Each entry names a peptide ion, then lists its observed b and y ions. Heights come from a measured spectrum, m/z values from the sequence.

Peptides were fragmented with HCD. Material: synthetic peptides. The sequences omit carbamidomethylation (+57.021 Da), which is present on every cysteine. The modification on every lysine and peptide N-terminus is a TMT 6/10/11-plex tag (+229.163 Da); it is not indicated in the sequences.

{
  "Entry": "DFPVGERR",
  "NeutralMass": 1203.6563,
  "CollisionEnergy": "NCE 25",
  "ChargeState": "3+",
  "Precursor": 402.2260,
  "msms": [[166.114, 64, "y2^2"], [175.119, 24, "y1"], [230.635, 2, "y3^2"], [259.146, 6, "y4^2"], [331.220, 5, "y2"], [345.197, 47, "b1"], [357.206, 11, "y6^2"], [430.741, 99, "y7^2"], [460.263, 2, "y3"], [492.266, 100, "b2"], [515.780, 19, "b7^2"], [517.284, 24, "y4"], [589.318, 2, "b3"], [616.353, 5, "y5"], [688.387, 4, "b4"], [713.405, 1, "y6"], [745.408, 3, "b5"], [874.451, 18, "b6"]]
}

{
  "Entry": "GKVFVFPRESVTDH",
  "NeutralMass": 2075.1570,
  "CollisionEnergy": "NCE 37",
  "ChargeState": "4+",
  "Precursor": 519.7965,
  "msms": [[156.077, 77, "y1"], [271.104, 9, "y2"], [322.728, 3, "b2^2"], [372.151, 4, "y3"], [372.263, 6, "b3^2"], [445.797, 18, "b4^2"], [463.964, 4, "b8^3"], [471.220, 1, "y4"], [495.331, 22, "b5^2"], [506.978, 2, "b9^3"], [535.989, 6, "b10^3"], [558.252, 2, "y5"], [568.865, 14, "b6^2"], [569.012, 4, "b11^3"], [602.694, 6, "b12^3"], [641.036, 100, "b13^3"], [687.294, 1, "y6"], [803.479, 1, "b10^2"], [940.448, 1, "y8"]]
}

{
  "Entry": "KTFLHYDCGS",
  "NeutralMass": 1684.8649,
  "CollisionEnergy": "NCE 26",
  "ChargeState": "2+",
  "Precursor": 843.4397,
  "msms": [[323.102, 6, "y3"], [438.129, 1, "y4"], [543.347, 73, "b5^2"], [587.428, 7, "b1"], [601.192, 5, "y5"], [624.879, 41, "b6^2"], [682.392, 100, "b7^2"], [688.476, 3, "b2"], [738.251, 20, "y6"], [762.408, 23, "b8^2"], [790.918, 26, "b9^2"], [835.544, 9, "b3"], [851.335, 4, "y7"], [948.628, 18, "b4"], [998.404, 1, "y8"], [1085.687, 7, "b5"], [1099.451, 3, "y9"], [1363.777, 1, "b7"]]
}

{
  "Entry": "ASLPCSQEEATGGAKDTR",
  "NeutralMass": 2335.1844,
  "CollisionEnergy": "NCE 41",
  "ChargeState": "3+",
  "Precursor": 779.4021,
  "msms": [[175.119, 14, "y1"], [276.167, 100, "y2"], [301.207, 22, "b1"], [388.239, 59, "b2"], [391.194, 2, "y3"], [467.269, 2, "y7^2"], [501.323, 74, "b3"], [517.793, 2, "y8^2"], [553.312, 5, "y9^2"], [598.376, 3, "b4"], [617.833, 2, "y10^2"], [748.451, 1, "y4"], [758.407, 15, "b5"], [789.900, 2, "y13^2"], [819.489, 1, "y5"], [845.439, 7, "b6"], [869.915, 2, "y14^2"], [876.510, 2, "y6"], [918.441, 10, "y15^2"], [933.531, 9, "y7"], [973.497, 4, "b7"], [1031.020, 4, "b16^2"], [1034.579, 9, "y8"], [1081.544, 2, "b17^2"], [1102.540, 3, "b8"], [1105.616, 7, "y9"], [1231.583, 2, "b9"], [1234.659, 5, "y10"], [1363.702, 3, "y11"], [1403.667, 1, "b11"], [1578.792, 2, "y13"], [1835.875, 1, "y15"]]
}

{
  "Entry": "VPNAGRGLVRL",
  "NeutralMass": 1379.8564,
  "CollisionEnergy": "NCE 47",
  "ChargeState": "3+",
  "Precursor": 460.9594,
  "msms": [[132.102, 3, "y1"], [288.203, 4, "y2"], [329.239, 100, "b1"], [387.271, 8, "y3"], [412.751, 6, "b6^2"], [426.291, 5, "b2"], [441.261, 8, "b7^2"], [497.803, 5, "b8^2"], [500.355, 2, "y4"], [526.820, 4, "y10^2"], [540.334, 19, "b3"], [547.338, 2, "b9^2"], [557.377, 11, "y5"], [611.371, 2, "b4"], [668.393, 4, "b5"], [824.494, 3, "b6"]]
}

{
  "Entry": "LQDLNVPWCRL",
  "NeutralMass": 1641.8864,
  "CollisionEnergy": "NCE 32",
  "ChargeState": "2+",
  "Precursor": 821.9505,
  "msms": [[288.203, 5, "y2"], [343.254, 38, "b1"], [448.234, 3, "y3"], [471.313, 17, "b2"], [586.340, 96, "b3"], [634.313, 4, "y4"], [699.424, 34, "b4"], [731.366, 44, "y5"], [756.403, 35, "b10^2"], [813.467, 100, "b5"], [830.434, 9, "y6"], [912.535, 60, "b6"], [944.477, 25, "y7"], [1057.561, 64, "y8"], [1172.588, 11, "y9"], [1195.667, 5, "b8"], [1300.647, 22, "y10"]]
}

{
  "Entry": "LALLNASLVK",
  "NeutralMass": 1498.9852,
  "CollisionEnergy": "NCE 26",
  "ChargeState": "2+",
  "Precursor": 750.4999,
  "msms": [[343.254, 86, "b1"], [376.276, 100, "y1"], [414.291, 33, "b2"], [475.344, 25, "y2"], [527.375, 52, "b3"], [588.428, 14, "y3"], [640.460, 47, "b4"], [675.460, 35, "y4"], [746.497, 39, "y5"], [754.502, 41, "b5"], [825.540, 21, "b6"], [860.540, 56, "y6"], [912.572, 21, "b7"], [973.624, 38, "y7"], [1025.656, 17, "b8"], [1086.708, 20, "y8"], [1124.724, 37, "b9"], [1157.745, 34, "y9"]]
}